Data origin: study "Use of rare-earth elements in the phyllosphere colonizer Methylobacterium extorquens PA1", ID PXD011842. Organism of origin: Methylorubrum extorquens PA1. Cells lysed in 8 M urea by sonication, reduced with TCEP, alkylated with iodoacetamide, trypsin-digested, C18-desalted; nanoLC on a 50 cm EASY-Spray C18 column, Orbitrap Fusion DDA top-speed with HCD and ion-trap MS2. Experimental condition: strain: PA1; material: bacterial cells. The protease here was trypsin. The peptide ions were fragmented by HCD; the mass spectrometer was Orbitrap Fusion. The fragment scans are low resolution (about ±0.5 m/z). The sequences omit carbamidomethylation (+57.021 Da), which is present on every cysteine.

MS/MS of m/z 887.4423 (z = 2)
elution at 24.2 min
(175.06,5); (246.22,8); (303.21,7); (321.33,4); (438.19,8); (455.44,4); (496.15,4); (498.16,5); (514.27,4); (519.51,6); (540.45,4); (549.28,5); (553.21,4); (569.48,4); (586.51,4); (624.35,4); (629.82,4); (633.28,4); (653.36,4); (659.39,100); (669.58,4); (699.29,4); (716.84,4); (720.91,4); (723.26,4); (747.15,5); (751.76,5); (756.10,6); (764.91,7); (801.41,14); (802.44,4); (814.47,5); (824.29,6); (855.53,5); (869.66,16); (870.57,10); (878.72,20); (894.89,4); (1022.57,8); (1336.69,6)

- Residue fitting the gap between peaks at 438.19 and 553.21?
  It works out to 115.02, which fits aspartate (D) (residue mass 115.03).

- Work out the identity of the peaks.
  246.22,y2
1022.57,y9
1336.69,y12
801.41,y15 2+
438.19,b5
553.21,b6
624.35,b7
514.27,b10 2+
878.72,precursor-H2O 2+

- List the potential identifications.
  ATGHADAQKFVESGEVK, 0.99